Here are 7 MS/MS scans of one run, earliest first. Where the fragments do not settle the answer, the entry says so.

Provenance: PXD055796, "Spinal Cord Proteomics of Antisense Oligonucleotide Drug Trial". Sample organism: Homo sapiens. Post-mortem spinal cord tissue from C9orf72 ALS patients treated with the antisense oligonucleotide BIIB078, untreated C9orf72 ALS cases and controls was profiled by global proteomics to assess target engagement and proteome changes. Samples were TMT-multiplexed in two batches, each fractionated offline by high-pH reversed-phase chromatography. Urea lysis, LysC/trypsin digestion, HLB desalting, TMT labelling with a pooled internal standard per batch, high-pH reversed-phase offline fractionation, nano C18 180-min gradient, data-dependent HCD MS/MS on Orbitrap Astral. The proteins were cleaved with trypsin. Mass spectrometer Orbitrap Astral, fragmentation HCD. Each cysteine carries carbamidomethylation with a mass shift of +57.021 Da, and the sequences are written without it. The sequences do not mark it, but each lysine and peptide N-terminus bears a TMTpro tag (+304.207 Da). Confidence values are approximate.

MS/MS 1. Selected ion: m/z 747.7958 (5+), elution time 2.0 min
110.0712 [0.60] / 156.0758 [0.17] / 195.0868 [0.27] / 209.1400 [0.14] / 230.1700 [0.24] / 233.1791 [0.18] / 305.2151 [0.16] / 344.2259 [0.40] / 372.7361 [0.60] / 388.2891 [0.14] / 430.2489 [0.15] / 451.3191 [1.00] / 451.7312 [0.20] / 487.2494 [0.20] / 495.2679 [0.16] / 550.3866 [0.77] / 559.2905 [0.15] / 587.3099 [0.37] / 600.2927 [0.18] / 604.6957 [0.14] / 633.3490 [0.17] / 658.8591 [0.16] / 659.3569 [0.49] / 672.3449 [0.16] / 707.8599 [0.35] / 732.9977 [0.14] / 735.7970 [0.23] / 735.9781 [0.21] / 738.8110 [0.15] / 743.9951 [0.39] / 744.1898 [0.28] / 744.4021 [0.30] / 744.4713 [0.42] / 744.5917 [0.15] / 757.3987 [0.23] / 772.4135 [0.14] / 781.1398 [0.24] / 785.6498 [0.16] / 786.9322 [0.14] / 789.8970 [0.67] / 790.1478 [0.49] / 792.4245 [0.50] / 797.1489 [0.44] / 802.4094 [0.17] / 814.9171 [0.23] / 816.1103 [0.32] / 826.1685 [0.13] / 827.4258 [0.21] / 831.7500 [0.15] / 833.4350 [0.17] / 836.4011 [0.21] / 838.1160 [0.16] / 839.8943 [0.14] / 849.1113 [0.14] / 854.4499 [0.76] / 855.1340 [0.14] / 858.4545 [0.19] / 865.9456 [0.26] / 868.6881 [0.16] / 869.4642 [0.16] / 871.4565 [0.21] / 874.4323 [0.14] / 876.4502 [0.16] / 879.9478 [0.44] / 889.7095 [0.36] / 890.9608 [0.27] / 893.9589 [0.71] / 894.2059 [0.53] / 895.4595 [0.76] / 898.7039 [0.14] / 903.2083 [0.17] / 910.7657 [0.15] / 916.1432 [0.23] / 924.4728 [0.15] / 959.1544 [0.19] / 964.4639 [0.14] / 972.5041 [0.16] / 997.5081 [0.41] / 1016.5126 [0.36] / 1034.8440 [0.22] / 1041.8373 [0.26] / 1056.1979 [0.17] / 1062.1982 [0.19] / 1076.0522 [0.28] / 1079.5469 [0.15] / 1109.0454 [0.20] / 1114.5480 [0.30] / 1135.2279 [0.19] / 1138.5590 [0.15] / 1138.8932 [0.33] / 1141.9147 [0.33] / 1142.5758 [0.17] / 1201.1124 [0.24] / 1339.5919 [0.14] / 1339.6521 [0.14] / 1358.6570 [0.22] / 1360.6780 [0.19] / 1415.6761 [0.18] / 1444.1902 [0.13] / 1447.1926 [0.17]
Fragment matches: y1 +K = 451.3191 | y2 +V = 550.3866 | y3 2+ +H = 344.2259 | y4 +G = 744.4713 | y4 2+ = 372.7361 | y5 2+ +N(+0.98) = 430.2489 | y8 2+ +GQE = 587.3099 | b4 = 633.3490 | b6 +AE = 833.4350 | b7 2+ +R = 495.2679 | b11 2+ = 672.3449 | b12 2+ +A = 707.8599 | b13 2+ +V = 757.3987 | b16 2+ +ASS = 879.9478 | b19 3+ +PSK = 792.4245 | b20 3+ +A = 816.1103 | b7-NH3 = 972.5041 | b15-H2O 2+ = 827.4258 | parent-NH3 5+ = 743.9951 | immonium H = 110.0712 | cleaved tag = 305.2151 | parent-NH3 5+ 13C = 744.1898
Leading candidate: GEAAAERPGEAAVASSPSKANGQEN(+0.98)GHVK selected as M+2 (confidence 0.90)

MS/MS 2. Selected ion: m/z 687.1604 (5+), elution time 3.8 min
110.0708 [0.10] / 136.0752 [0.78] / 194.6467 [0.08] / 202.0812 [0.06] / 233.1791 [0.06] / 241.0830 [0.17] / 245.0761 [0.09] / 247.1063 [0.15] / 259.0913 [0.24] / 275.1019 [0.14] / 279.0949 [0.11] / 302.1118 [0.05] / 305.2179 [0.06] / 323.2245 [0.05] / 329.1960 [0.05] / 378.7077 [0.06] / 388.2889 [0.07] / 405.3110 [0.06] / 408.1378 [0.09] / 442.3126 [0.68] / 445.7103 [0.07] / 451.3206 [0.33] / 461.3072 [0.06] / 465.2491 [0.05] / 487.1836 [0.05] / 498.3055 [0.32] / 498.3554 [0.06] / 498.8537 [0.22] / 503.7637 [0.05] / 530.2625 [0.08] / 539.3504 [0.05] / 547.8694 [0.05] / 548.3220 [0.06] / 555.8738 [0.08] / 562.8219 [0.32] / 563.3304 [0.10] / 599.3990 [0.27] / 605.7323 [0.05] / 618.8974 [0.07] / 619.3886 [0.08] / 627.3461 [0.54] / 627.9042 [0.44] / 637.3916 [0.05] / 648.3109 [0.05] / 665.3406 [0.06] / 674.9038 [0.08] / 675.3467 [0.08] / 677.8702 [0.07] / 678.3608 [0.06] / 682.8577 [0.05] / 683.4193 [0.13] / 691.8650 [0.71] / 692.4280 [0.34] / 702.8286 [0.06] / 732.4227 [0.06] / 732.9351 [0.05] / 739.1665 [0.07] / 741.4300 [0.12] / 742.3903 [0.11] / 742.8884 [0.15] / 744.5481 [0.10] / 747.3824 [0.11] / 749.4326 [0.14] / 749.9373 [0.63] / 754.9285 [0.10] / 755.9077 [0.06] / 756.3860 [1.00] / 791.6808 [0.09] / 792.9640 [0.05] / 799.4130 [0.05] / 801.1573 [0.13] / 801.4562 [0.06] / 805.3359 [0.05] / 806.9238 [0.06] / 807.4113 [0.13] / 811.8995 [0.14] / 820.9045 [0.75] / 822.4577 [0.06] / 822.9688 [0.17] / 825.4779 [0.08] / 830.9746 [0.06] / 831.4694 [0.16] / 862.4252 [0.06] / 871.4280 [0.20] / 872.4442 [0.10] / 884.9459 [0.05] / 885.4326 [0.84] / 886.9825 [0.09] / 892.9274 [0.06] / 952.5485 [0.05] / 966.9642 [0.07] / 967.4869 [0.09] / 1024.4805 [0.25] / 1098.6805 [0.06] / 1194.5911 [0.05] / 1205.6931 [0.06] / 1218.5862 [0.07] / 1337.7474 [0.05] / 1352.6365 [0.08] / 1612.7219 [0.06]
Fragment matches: y1 +K = 451.3206 | y2 2+ +K = 442.3126 | y3 2+ +L = 498.8537 | y4 2+ +N = 555.8738 | y5 2+ +S = 599.3990 | y6 2+ +G = 627.9042 | y7 2+ +E = 692.4280 | y8 2+ +D = 749.9373 | y9 2+ +Y = 831.4694 | y15 2+ = 1218.5862 | b3 2+ +KEE = 498.3055 | b4 2+ +E = 562.8219 | b5 2+ +E = 627.3461 | b6 2+ +E = 691.8650 | b7 2+ +E = 756.3860 | b8 2+ +E = 820.9045 | b9 2+ +E = 885.4326 | b10 2+ +Y = 966.9642 | b11 2+ +D = 1024.4805 | y6-H2O 2+ = 618.8974 | y6-NH3 2+ = 619.3886 | y7-H2O 2+ = 683.4193 | y8-NH3 2+ = 741.4300 | y9-H2O 2+ = 822.4577 | y9-NH3 2+ = 822.9688 | y10-H2O 2+ = 886.9825 | b6-H2O 2+ = 682.8577 | b7-H2O 2+ = 747.3824 | b8-H2O 2+ = 811.8995 | int SN = 202.0812 | int EE-H2O = 241.0830 | int DE = 245.0761 | int EE = 259.0913 | int YD = 279.0949 | int EYD = 408.1378 | immonium Y = 136.0752
Leading candidate: KEEEEEEEEYDEGSNLKK selected as M+1 (confidence 0.99)

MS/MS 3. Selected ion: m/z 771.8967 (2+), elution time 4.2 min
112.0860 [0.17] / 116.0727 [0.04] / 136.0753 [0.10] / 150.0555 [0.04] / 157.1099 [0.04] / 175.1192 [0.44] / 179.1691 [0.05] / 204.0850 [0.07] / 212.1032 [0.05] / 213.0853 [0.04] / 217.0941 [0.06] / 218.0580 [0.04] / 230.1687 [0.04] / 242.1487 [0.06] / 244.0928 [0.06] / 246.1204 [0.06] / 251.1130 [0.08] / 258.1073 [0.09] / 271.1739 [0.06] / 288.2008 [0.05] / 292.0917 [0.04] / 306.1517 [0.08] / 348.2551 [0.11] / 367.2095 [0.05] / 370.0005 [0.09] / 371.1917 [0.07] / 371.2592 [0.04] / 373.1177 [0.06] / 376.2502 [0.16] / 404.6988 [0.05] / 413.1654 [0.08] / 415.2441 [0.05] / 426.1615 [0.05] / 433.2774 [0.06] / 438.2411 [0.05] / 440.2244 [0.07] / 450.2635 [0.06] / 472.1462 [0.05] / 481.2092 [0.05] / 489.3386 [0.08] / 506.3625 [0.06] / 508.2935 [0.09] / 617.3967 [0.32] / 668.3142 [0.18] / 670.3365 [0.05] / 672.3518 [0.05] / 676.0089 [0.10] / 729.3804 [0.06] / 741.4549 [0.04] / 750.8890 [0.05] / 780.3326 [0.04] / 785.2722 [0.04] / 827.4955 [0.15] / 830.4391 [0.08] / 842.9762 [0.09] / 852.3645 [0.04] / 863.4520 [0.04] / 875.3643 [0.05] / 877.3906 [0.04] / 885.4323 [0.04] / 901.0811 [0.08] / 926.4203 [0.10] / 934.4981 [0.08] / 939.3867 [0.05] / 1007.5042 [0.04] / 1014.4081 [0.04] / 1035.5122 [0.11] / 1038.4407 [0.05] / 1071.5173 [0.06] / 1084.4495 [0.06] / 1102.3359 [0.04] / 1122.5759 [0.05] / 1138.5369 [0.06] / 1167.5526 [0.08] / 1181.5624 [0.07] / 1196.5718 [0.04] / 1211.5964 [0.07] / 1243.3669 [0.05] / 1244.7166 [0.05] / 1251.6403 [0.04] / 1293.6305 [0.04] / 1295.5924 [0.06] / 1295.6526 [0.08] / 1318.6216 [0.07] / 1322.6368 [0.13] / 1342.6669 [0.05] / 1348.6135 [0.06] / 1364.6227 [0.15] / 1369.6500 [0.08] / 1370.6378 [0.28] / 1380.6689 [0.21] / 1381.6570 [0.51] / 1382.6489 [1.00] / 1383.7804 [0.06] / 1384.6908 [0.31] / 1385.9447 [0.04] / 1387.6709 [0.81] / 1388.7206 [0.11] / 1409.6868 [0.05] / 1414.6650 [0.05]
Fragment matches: y1 +R = 175.1192 | y2 +L = 288.2008 | y4 +GY = 508.2935 | y5 +C = 668.3142 | y7 +EE = 926.4203 | y9 +LQ = 1167.5526 | b1 +A = 376.2502 | b2 +L = 489.3386 | b3 +Q = 617.3967 | b6 +EEC = 1035.5122 | y1-H2O = 157.1099 | y2-NH3 = 271.1739 | y6-NH3 = 780.3326 | a1 = 348.2551 | immonium R-NH3 = 112.0860 | immonium Y = 136.0753
Leading candidate: ALQEECGYLR (confidence 0.99)

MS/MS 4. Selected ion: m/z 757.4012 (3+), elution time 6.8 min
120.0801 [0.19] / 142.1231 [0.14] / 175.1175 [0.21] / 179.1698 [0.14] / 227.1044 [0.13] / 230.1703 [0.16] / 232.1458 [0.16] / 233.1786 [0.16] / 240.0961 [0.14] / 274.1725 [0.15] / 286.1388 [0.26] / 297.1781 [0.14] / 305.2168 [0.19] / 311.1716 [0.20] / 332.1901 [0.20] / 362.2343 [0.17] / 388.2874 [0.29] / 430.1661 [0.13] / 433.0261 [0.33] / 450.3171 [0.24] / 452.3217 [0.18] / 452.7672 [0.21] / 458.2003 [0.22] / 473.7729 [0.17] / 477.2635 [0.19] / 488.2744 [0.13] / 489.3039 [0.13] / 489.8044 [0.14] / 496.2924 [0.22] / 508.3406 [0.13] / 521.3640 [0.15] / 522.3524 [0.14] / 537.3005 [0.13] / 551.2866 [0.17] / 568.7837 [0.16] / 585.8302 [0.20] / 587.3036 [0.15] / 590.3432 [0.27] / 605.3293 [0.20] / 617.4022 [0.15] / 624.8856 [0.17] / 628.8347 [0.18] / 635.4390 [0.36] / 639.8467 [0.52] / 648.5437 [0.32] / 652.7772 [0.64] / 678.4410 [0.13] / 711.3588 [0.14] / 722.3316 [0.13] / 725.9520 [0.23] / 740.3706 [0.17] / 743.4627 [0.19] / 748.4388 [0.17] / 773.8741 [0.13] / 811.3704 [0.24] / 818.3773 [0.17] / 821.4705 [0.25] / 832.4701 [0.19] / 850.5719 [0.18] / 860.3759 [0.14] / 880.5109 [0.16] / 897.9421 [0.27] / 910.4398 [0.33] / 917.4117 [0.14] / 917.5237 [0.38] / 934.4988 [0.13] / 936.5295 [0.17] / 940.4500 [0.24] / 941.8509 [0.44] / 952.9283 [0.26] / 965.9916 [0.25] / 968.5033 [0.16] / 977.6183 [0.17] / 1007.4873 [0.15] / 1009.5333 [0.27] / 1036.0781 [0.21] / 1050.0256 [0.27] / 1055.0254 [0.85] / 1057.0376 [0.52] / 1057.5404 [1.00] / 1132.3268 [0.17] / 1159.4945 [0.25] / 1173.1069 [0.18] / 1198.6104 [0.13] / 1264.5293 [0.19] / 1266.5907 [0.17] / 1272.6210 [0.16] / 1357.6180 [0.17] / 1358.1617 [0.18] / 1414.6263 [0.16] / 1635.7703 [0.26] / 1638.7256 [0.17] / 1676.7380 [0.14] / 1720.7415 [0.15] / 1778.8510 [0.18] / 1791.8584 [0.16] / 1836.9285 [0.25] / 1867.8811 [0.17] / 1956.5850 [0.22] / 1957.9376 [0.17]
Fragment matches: y2 +AK = 522.3524 | y3 +L = 635.4390 | y6 2+ +RAD = 489.3039 | y9 2+ +ADD = 639.8467 | b1 +G = 362.2343 | b2 +D = 477.2635 | b3 +L = 590.3432 | b5 +LE = 832.4701 | b12 = 1635.7703 | b12 2+ = 818.3773 | b14 2+ +LA = 910.4398 | y10-NH3 2+ = 711.3588 | y6 2+ 13C = 489.8044
Leading candidate: GDLLECADDRADLAK (confidence 0.85)

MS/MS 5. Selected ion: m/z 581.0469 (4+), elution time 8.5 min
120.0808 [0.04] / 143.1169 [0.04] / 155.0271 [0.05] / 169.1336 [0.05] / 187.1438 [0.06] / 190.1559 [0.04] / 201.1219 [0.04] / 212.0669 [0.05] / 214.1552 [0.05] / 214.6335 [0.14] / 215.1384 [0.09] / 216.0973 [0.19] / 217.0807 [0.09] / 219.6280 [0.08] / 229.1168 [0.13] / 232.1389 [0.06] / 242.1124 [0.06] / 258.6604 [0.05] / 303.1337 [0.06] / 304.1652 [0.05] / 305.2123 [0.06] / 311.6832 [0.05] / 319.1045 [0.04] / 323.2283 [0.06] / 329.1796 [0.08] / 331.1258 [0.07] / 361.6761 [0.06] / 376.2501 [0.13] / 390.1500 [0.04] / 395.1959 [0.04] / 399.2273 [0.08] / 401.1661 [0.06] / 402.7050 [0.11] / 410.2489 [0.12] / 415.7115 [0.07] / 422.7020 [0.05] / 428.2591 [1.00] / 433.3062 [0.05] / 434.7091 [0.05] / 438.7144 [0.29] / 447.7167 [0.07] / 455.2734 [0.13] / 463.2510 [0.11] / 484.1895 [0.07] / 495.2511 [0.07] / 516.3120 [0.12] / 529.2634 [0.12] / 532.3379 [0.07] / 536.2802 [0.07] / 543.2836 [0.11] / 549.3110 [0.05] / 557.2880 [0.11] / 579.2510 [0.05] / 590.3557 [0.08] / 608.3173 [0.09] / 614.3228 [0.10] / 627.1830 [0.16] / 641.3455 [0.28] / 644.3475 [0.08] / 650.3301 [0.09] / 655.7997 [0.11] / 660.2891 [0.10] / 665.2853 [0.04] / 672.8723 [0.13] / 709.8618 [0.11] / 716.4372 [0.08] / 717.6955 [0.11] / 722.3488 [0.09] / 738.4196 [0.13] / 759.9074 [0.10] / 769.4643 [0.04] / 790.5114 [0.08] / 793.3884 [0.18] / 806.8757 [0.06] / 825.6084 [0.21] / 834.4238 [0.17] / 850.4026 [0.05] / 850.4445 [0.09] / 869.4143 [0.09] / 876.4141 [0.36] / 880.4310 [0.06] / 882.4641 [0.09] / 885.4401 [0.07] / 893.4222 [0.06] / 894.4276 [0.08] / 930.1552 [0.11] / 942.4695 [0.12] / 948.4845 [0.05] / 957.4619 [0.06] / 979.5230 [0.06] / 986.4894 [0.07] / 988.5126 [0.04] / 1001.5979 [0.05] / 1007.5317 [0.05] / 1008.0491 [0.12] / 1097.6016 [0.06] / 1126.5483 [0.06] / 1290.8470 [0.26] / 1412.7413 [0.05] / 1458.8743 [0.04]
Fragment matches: y2 +GR = 232.1389 | y4 +PV = 428.2591 | y4 2+ = 214.6335 | y5 +D = 543.2836 | y8 +N(+0.98)NI = 885.4401 | y9 +T = 986.4894 | y11 2+ +QI = 614.3228 | b1 +A = 376.2501 | b2 +C = 536.2802 | b4 +AD = 722.3488 | b5 +A = 793.3884 | b6 +T = 894.4276 | y4-H2O = 410.2489 | y8-NH3 2+ = 434.7091 | b6-H2O = 876.4141 | int LSQ = 329.1796 | int TN(+0.98)N = 331.1258 | cleaved tag = 305.2123
Leading candidate: ACADATLSQITN(+0.98)NIDPVGR (confidence 0.60); alternatively ACADATLSQITNN(+0.98)IDPVGR (confidence 0.35)
These differ only in where the modification sits.

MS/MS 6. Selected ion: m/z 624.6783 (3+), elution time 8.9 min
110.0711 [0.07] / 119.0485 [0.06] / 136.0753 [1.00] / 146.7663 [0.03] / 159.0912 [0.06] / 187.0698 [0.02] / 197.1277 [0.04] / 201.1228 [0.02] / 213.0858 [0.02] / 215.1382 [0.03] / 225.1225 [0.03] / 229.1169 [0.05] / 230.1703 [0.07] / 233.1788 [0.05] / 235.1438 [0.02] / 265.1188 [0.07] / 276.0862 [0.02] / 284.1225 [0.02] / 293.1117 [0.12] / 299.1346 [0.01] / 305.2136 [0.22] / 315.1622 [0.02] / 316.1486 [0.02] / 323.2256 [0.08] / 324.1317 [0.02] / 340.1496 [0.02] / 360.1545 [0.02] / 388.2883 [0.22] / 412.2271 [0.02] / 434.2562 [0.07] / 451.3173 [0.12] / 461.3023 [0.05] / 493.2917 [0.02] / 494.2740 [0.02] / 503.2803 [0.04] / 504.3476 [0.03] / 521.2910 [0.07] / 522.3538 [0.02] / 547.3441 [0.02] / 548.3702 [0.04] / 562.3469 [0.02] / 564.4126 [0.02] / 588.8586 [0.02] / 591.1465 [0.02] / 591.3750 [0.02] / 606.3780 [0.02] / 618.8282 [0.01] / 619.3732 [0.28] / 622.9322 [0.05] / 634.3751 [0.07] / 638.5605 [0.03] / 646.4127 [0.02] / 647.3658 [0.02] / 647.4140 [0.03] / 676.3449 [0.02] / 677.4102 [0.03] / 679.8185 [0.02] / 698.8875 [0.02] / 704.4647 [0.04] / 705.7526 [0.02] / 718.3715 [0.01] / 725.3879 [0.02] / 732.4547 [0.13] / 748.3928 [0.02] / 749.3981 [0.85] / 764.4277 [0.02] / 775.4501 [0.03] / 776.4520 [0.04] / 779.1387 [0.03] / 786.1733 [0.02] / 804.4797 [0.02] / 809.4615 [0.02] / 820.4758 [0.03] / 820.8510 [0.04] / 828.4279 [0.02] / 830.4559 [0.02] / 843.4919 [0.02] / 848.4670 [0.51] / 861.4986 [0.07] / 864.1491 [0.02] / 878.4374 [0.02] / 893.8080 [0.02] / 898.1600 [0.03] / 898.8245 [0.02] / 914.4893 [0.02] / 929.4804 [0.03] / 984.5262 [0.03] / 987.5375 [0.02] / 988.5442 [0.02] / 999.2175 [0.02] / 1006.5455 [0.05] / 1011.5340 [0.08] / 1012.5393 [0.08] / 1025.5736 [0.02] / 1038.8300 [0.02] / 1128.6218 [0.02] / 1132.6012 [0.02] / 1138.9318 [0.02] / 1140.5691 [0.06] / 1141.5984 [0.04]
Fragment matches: y1 +K = 451.3173 | y2 +A = 522.3538 | y3 +D(-18.01) = 619.3732 | y4 +L = 732.4547 | y5 +E = 861.4986 | b1 +E = 434.2562 | b2 +S = 521.2910 | b3 +L = 634.3751 | b4 +D = 749.3981 | b5 +V = 848.4670 | b6 +Y = 1011.5340 | b7 +E = 1140.5691 | y2-H2O = 504.3476 | y5-H2O = 843.4919 | y6-H2O = 1006.5455 | b2-H2O = 503.2803 | b5-H2O = 830.4559 | a2 = 493.2917 | a3 = 606.3780 | a5 = 820.4758 | int SL = 201.1228 | int LD = 229.1169 | int YE-CO = 265.1188 | int YE = 293.1117 | int SLD = 316.1486 | int ELD(-18.01) = 340.1496 | immonium Y = 136.0753 | cleaved tag = 305.2136 | b6 13C = 1012.5393
Leading candidate: ESLDVYELD(-18.01)AK (confidence 0.90)

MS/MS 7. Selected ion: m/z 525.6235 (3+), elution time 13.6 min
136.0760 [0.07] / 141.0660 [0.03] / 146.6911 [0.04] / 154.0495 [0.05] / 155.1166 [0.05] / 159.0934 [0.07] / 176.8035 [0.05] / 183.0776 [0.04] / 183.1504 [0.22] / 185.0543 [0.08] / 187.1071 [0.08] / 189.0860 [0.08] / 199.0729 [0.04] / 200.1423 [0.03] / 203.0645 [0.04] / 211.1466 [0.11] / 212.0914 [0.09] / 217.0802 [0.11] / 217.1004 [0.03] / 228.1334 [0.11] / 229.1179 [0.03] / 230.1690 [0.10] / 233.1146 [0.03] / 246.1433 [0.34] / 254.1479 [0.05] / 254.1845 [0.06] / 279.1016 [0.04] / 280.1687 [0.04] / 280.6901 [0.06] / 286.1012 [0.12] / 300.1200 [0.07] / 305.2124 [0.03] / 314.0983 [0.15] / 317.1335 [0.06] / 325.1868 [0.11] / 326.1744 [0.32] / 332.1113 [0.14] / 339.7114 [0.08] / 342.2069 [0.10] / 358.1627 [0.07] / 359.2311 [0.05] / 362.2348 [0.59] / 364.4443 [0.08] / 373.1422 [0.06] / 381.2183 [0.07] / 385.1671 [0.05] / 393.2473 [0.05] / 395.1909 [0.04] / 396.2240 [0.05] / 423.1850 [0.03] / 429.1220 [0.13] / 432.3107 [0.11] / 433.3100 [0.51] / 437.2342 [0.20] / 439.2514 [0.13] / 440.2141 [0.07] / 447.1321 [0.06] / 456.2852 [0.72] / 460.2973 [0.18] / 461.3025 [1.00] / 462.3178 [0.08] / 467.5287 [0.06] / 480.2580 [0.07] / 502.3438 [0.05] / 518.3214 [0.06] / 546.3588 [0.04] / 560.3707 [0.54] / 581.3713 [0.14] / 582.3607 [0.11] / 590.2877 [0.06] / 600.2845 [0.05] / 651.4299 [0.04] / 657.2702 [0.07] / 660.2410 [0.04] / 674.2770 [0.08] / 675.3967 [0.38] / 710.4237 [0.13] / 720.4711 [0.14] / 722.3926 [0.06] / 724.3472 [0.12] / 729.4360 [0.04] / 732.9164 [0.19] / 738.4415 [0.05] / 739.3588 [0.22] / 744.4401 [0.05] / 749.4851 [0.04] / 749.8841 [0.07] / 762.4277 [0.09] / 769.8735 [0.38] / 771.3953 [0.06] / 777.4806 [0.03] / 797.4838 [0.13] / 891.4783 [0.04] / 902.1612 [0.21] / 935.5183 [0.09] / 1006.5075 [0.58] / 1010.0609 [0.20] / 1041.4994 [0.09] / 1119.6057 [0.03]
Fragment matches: y2 +NI = 246.1433 | y3 +L = 359.2311 | y4 +P = 456.2852 | b1 +G = 362.2348 | b2 +V = 461.3025 | b3 +V = 560.3707 | b4 +D = 675.3967 | b5 +S = 762.4277 | b6 +E = 891.4783 | b7 +D = 1006.5075 | y2-H2O = 228.1334 | y2-NH3 = 229.1179 | y3-NH3 = 342.2069 | y4-NH3 = 439.2514 | a2 = 433.3100 | int DS-H2O = 185.0543 | int SE-CO = 189.0860 | int SE-H2O = 199.0729 | int DS = 203.0645 | int SE = 217.0802 | int PLN = 325.1868 | int EDL = 358.1627 | int DSED = 447.1321 | cleaved tag = 305.2124
Leading candidate: GVVDSEDLPLNI (confidence 0.90); alternatively GVVDSEDIPLNL (confidence 0.10)
The I/L forms fit the peaks equally well.